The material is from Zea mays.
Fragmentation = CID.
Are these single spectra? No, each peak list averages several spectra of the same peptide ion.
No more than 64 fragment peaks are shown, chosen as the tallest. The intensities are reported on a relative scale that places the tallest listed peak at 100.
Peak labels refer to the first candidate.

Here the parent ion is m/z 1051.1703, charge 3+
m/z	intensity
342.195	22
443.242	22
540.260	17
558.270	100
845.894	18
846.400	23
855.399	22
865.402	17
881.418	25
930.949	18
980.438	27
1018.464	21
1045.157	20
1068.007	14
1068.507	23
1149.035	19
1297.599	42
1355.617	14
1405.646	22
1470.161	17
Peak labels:
y14(2+)	845.894
y15(2+)	881.418
y16(2+)	930.949
y19(2+)	1149.035
y22(2+)	1297.599
y24(2+)	1405.646
y25(2+)	1470.161
y25(3+)	980.438
b3	342.195
b4	443.242
b5	558.270
b8	855.399
b9	1018.464
b5-H2O	540.260
p-H2O(3+)	1045.157
y14(2+)+i	846.400
Proposed peptide: VIETDPAEYC(+57.02)IVAPDTEIFC(+57.02)EGEPIKR, strong
Calculated mass: 3150.4890 Da
Intensity explained: 86%